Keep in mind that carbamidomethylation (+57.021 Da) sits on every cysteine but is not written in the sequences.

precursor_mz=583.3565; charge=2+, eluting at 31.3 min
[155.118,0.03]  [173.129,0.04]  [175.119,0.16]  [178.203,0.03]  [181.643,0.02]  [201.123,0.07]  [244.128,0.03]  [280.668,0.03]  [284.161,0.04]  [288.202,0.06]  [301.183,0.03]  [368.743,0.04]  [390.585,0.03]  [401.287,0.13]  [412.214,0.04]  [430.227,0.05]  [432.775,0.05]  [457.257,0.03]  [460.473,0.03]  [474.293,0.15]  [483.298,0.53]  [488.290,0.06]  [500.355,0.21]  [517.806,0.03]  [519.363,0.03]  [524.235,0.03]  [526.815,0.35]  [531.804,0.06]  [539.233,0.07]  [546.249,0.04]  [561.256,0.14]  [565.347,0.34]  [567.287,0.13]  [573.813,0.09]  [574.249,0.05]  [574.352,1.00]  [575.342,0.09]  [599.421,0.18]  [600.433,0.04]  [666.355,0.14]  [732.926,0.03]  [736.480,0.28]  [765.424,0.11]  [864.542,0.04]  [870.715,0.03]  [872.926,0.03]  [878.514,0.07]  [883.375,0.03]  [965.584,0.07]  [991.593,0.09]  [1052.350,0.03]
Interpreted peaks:
175.12: y1 +R
288.20: y2 +L
401.29: y3 +L
500.36: y4 +V
599.42: y5 +V
736.48: y6 +H
368.74: y6^2
864.54: y7 +Q
432.78: y7^2
965.58: y8 +T
483.30: y8^2
526.82: y9^2 +S
201.12: b2 +LS
430.23: b4 +TQ
567.29: b5 +H
666.36: b6 +V
765.42: b7 +V
878.51: b8 +L
991.59: b9 +L
474.29: y8-H2O^2
517.81: y9-H2O^2
284.16: b3-H2O
412.21: b4-H2O
173.13: a2
574.35: parent-H2O^2
Peptide call: LSTQHVVLLR - high
PTMs: none
Calculated mass: 1164.6979 Da
Precursor error: +0.5 ppm
Matched intensity: 74%
Bond coverage: 9 of 9
Measured neutral mass: 1164.698 Da
Residues the ladder does not order: none

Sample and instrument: Sample conditions: run type: standard. Fragmentation technique: HCD. Source: synthetic peptides.